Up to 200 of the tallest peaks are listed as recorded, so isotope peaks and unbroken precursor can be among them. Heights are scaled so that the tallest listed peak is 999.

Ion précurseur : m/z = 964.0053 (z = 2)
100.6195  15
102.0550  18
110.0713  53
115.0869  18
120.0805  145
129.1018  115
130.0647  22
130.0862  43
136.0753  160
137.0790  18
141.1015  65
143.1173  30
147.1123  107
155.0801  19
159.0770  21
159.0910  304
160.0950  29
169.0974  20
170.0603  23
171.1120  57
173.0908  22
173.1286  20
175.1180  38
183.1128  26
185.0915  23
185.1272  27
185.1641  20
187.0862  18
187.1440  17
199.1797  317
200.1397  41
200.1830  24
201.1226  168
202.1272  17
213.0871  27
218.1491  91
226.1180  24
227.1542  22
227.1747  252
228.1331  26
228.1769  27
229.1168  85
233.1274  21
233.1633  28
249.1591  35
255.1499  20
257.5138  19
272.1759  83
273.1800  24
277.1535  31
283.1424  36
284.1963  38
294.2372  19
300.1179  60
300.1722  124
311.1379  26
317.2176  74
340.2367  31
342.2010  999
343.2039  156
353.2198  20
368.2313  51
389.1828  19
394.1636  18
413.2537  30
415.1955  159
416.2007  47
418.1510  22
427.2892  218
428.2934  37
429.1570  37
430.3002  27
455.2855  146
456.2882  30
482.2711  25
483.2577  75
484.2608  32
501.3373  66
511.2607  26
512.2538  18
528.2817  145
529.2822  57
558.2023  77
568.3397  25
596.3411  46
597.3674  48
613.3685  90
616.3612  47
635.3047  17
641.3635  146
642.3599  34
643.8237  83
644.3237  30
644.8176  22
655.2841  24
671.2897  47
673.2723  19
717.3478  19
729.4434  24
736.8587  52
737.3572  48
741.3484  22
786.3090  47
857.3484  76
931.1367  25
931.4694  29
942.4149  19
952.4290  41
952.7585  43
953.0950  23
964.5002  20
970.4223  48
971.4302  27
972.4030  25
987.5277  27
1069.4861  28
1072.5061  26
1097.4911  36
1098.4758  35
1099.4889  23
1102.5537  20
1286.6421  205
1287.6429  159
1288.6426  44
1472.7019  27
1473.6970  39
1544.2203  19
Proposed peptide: LIDIWPSDEEIDAIVAK, probability 99%
Calculated mass: 1925.9986 Da | Bond coverage: 13 of 16 | Stretches of unproven order: P6-S7
Peaks accounted for:
342.2010 → b3
199.1797 → a2
159.0910 → Imm-W
227.1747 → b2
427.2892 → a4
1286.6421 → y12
201.1226 → y2-NH3
1287.6429 → y12 13C
415.1955 → int(DIW)
343.2039 → b3 13C
455.2855 → b4
641.3635 → b5
528.2817 → int(IDIW)
129.1018 → y1-H2O
147.1123 → y1
218.1491 → y2
613.3685 → a5
229.1168 → int(ID)
643.8237 → y12++
558.2023 → int(PSDEE)
317.2176 → y3
501.3373 → y5
300.1179 → int(PSD)
171.1120 → int(VA)
529.2822 → int(IDIW) 13C
736.8587 → y13++
737.3572 → y13++ 13C
416.2007 → int(DIW) 13C
616.3612 → y6
671.2897 → int(PSDEEI)
1288.6426 → y12 13C2
130.0862 → y1-NH3
200.1397 → y2-H2O
284.1963 → int(AIV)
429.1570 → int(PSDE)
428.2934 → a4 13C
456.2882 → b4 13C
644.3237 → y12++ 13C
143.1173 → int(VA-CO)
160.0950 → Imm-W 13C
987.5277 → y9
228.1769 → b2 13C
185.1272 → int(AI)
430.3002 → y4
200.1830 → a2 13C
729.4434 → y7
185.0915 → int(PS)
1102.5537 → y10
102.0550 → Imm-E
202.1272 → y2-NH3 13C
635.3047 → y12-NH3++

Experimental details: Digestion enzyme: trypsin. Instrument: Q Exactive (fragmentation by HCD).